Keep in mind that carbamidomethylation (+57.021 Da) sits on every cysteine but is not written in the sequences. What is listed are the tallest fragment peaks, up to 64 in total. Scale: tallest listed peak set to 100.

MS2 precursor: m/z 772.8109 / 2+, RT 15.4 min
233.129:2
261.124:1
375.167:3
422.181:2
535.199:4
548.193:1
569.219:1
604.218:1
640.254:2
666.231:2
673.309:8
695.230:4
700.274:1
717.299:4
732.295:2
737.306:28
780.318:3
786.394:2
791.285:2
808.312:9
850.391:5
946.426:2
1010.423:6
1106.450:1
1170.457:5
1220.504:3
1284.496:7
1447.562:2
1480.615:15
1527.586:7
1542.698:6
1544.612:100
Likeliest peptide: PYNCCLPAM(ox)SCR
Certainty: very strong
Molecular formula: C61H97N19O20S4; Calculated monoisotopic mass: 1543.6040 Da; Precursor error: +2.1 ppm; Cleavages seen: 9 of 11; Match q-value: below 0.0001; Residues the ladder does not order: S10-R12
Identified fragments:
422.18,y3
569.22,y4
640.25,y5
737.31,y6
850.39,y7
1010.42,y8
1170.46,y9
1284.50,y10
1447.56,y11
261.12,b2
375.17,b3
535.20,b4
695.23,b5
808.31,b6
673.31,y6-64
786.39,y7-64
946.43,y8-64
1106.45,y9-64
1220.50,y10-64
791.29,b6-17
233.13,a2
780.32,a6
1544.61,prec
548.19,internal-NCCL

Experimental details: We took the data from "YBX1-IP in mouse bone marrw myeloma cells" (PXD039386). This sample is of Mus musculus origin. The sample: material: bone marrow myeloma cells; treatment: immunoprecipitation with anti-YBX1 antibody; extract: YBX1 immunoprecipitate, in-gel trypsin digest. The proteins were cleaved with trypsin. For these measurements the instrument was Q Exactive HF and fragmentation was done by CID.